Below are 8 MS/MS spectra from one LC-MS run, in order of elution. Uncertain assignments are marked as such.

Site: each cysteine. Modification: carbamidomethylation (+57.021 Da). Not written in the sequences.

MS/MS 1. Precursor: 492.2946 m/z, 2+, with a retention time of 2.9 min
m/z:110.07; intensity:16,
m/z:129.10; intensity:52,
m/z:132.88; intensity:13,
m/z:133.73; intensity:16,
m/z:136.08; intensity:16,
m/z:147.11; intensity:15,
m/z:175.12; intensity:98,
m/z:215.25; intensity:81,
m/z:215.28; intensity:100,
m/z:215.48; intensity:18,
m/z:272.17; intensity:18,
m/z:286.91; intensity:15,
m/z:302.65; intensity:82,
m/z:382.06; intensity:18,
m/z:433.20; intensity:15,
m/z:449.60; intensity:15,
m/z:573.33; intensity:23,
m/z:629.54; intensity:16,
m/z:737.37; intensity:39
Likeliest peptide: not identified
Measured neutral mass: 982.575 Da

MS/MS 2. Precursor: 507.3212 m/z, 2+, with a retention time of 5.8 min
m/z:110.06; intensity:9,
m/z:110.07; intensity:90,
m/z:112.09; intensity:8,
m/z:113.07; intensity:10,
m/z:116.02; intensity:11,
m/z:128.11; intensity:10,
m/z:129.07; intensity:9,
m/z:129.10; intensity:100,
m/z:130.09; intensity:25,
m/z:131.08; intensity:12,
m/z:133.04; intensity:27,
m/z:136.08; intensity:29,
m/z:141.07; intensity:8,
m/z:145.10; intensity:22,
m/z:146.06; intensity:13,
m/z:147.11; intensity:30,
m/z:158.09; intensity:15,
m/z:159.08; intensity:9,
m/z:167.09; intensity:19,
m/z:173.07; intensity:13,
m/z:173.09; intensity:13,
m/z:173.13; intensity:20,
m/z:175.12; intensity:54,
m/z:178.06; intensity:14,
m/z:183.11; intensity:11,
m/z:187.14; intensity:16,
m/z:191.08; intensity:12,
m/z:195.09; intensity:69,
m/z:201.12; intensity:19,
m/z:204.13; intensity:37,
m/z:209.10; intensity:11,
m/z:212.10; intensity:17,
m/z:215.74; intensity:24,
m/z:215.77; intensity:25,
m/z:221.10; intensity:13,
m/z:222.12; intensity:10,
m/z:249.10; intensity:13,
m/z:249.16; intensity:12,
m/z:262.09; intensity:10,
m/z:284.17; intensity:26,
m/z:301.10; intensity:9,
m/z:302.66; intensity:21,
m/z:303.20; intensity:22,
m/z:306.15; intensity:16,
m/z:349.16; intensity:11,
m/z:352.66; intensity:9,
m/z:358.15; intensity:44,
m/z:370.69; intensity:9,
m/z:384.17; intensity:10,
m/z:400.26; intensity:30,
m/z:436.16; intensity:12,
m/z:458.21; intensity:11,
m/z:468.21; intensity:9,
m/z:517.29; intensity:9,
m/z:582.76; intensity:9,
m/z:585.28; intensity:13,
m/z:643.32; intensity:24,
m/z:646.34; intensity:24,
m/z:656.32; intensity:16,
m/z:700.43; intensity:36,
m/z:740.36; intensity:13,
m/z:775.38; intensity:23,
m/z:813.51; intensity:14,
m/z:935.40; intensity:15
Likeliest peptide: VTITAKPGVK
Match confidence: favoured
Measured neutral mass: 1012.628 Da
Fragment ions:
129.10  y1-H2O
700.43  y7
400.26  y4
147.11  y1
130.09  y1-NH3
303.20  y3
173.13  a2
201.12  b2
813.51  y8
183.11  b2-H2O

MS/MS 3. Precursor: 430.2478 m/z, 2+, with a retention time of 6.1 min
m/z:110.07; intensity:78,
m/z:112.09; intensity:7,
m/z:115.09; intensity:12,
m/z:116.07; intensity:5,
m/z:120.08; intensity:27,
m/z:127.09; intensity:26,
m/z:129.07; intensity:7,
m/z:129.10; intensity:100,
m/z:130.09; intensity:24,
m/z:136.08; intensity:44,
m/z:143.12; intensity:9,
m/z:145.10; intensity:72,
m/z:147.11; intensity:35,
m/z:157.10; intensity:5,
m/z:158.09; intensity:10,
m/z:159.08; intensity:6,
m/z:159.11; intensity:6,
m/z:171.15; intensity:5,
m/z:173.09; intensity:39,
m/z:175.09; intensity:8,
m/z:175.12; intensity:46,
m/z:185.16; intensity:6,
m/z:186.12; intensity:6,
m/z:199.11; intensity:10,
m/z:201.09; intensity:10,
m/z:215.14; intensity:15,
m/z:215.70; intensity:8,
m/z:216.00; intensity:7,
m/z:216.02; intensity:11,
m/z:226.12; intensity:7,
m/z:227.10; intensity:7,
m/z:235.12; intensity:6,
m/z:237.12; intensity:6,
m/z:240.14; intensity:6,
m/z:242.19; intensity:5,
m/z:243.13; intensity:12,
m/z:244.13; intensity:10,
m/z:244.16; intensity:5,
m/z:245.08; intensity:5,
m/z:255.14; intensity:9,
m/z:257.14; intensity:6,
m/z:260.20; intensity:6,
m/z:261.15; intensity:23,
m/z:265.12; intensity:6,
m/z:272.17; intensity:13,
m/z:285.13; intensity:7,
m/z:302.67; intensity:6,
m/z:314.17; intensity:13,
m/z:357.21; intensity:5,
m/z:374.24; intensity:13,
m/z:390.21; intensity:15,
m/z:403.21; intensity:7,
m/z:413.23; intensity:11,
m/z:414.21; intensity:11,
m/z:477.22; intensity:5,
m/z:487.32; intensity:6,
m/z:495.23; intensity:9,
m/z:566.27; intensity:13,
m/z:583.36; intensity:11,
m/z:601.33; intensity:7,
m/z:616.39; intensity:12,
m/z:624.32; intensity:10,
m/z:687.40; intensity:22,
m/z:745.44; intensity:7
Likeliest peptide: TAAEIINK
Match confidence: probable
Modified residues: none
Mass error: -0.0 ppm
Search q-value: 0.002
Species: Brachypodium distachyon
Measured neutral mass: 858.481 Da
Order not shown by the fragments: T1-A2
Fragment ions:
129.10  y1-H2O
145.10  a2
173.09  b2
147.11  y1
130.09  y1-NH3
261.15  y2
687.40  y6
374.24  y3
314.17  internal-AEI
244.13  b3
226.12  b3-H2O
487.32  y4
244.16  y4^2
357.21  y3-NH3

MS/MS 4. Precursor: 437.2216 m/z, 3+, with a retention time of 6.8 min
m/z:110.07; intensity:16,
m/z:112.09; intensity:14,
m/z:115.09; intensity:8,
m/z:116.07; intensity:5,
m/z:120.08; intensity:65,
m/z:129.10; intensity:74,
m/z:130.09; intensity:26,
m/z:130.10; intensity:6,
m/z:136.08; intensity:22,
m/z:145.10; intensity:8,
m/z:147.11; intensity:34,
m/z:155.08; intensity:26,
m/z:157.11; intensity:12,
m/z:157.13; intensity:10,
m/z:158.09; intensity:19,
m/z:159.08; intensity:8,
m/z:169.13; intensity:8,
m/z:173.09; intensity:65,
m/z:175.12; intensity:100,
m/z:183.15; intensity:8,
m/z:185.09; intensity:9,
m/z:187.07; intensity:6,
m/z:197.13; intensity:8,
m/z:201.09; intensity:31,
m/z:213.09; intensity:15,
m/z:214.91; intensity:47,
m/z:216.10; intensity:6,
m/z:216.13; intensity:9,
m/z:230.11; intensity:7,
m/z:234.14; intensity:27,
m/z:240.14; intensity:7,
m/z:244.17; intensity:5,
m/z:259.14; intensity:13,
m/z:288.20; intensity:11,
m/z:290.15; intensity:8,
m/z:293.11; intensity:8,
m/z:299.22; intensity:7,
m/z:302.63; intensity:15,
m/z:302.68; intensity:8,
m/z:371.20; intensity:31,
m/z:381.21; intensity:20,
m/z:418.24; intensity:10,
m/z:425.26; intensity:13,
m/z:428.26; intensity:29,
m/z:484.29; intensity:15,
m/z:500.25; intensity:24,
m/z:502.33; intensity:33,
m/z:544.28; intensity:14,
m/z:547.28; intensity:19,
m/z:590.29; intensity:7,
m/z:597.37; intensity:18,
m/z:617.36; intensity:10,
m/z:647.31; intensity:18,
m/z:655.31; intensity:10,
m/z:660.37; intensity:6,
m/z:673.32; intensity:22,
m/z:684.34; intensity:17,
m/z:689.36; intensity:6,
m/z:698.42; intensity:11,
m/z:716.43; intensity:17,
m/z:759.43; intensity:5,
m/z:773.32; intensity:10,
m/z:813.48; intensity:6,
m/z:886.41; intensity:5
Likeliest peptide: unidentified
Measured neutral mass: 1308.643 Da

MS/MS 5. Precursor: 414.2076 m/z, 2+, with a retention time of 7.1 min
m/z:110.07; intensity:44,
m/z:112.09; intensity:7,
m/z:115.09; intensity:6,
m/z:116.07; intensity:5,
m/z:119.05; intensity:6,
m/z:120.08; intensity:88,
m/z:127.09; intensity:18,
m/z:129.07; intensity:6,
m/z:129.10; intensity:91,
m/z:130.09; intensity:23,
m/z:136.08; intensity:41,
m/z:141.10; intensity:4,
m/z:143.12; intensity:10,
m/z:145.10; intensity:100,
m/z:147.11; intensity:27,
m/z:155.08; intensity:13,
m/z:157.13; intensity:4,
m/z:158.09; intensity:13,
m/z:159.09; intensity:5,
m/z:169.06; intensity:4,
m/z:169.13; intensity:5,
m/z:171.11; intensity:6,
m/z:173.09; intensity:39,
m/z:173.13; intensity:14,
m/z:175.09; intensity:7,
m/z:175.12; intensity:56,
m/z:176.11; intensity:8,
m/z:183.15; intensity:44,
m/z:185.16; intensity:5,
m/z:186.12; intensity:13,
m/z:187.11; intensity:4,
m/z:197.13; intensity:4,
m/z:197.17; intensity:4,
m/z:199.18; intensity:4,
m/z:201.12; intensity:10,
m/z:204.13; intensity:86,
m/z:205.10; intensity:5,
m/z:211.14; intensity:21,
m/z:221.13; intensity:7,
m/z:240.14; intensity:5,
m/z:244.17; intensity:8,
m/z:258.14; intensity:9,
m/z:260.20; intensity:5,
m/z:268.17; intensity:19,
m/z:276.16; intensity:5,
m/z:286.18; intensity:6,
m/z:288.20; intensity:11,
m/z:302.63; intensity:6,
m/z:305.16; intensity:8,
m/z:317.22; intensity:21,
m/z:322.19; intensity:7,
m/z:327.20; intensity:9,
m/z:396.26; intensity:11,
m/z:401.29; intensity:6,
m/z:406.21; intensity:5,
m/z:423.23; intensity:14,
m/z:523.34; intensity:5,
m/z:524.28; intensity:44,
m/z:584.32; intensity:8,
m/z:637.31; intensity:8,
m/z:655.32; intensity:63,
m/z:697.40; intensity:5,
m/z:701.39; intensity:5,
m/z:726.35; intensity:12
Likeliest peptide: TAMTTFR
Match confidence: secure
Modified residues: none
Mass error: -0.1 ppm
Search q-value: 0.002
Species: Brachypodium distachyon
Measured neutral mass: 826.401 Da
Order not shown by the fragments: T1-A2
Fragment ions:
145.10  a2
120.08  F immonium
655.32  y5
175.12  y1
524.28  y4
173.09  b2
423.23  y3
158.09  y1-NH3
155.08  b2-H2O
305.16  y2-NH3
637.31  y5-H2O
322.19  y2
112.09  R-NH3 immonium
406.21  y3-NH3

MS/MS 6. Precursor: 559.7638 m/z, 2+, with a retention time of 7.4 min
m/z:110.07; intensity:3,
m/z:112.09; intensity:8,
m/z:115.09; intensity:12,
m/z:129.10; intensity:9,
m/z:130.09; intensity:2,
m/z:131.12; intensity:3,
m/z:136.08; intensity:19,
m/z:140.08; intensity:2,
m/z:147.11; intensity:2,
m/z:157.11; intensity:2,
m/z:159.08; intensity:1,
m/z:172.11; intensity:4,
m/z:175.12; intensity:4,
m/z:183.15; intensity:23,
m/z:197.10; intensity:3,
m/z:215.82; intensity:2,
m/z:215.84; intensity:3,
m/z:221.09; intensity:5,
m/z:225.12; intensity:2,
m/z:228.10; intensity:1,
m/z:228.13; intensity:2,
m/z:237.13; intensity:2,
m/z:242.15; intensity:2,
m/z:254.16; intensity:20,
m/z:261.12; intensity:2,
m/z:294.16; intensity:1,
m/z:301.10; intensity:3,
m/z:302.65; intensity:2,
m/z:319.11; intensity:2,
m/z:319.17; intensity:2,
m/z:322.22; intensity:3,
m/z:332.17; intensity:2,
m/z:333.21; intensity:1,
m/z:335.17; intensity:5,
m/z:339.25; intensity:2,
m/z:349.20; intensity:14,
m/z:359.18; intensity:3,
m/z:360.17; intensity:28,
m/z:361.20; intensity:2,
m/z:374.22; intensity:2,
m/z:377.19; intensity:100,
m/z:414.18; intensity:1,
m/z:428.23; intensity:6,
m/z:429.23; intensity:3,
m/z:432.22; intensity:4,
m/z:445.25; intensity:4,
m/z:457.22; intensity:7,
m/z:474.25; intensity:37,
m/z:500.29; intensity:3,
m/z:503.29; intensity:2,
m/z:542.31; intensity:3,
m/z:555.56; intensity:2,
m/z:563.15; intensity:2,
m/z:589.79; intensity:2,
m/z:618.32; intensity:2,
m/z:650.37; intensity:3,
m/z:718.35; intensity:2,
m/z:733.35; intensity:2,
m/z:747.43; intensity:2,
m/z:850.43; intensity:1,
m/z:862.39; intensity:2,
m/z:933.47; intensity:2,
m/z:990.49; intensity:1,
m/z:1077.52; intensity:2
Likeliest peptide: none found
Measured neutral mass: 1117.513 Da

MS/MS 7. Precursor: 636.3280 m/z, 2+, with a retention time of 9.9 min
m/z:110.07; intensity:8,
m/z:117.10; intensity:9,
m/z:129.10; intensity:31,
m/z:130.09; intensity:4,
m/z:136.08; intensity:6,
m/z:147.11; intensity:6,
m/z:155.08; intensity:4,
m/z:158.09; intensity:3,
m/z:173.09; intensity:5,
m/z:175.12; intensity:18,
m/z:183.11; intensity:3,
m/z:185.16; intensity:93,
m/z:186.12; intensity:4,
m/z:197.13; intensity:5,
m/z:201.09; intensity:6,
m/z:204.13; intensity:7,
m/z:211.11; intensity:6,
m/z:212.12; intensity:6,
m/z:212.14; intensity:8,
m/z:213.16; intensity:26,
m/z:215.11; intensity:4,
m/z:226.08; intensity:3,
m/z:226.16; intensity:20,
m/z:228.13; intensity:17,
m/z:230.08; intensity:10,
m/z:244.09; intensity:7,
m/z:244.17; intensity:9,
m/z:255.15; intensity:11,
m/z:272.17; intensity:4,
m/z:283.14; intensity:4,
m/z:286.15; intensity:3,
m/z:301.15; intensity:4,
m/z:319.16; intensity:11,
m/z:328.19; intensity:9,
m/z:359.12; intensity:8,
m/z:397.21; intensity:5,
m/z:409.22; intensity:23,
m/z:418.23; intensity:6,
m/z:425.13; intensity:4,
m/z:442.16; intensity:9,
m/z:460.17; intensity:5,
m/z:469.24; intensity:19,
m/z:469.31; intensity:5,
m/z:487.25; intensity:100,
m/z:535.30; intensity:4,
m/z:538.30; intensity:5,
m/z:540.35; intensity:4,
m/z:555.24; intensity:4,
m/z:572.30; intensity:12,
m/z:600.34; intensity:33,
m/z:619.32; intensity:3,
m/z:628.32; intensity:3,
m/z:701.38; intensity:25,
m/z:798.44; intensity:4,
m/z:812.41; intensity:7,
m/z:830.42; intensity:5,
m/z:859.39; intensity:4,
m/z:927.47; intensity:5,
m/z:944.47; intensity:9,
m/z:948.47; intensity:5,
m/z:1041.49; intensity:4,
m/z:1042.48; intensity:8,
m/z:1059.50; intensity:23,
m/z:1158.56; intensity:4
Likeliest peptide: (pyro)-QIVSDVNEEKK
Match confidence: outside chance
Alternative assignments: NLRCVQNNPR via the M+1 peak - outside chance
Another sequence also explains some of the peaks.
Measured neutral mass: 1270.641 Da
Fragment ions under the best match:
129.10  y1-H2O
572.30  y10-NH3^2
147.11  y1
948.47  y8
197.13  a2
130.09  y1-NH3

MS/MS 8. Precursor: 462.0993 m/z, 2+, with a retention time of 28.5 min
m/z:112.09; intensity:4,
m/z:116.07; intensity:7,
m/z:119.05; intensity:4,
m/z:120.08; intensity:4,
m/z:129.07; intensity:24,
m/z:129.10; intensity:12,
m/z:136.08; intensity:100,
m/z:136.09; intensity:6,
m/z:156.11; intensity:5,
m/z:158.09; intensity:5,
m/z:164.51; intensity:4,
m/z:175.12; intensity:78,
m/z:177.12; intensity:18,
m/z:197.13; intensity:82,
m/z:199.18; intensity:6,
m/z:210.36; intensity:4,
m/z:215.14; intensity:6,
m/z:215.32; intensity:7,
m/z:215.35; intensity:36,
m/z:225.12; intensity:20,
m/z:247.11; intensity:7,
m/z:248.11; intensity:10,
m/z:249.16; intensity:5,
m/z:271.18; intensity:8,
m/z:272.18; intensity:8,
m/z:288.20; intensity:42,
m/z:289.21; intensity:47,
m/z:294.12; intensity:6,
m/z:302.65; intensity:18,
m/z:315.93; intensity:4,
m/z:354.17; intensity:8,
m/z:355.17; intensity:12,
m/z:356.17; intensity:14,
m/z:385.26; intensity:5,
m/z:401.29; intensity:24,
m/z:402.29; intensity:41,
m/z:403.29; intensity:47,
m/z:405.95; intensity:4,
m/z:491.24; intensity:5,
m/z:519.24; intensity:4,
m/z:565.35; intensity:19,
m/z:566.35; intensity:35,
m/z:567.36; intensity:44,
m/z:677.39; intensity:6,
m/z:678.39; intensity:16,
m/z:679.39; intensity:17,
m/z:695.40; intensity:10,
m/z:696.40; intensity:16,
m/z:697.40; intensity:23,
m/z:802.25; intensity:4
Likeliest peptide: none found
Measured neutral mass: 922.184 Da

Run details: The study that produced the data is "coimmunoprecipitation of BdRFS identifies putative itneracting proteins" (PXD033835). Source organism: Brachypodium distachyon. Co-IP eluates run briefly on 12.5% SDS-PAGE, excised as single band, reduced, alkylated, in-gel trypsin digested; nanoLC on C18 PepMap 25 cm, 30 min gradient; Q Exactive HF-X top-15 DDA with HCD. The sample: material: leaf; health: healthy; extract: co-immunoprecipitation eluate, in-gel trypsin digest. Enzyme: trypsin. Dissociation method: HCD.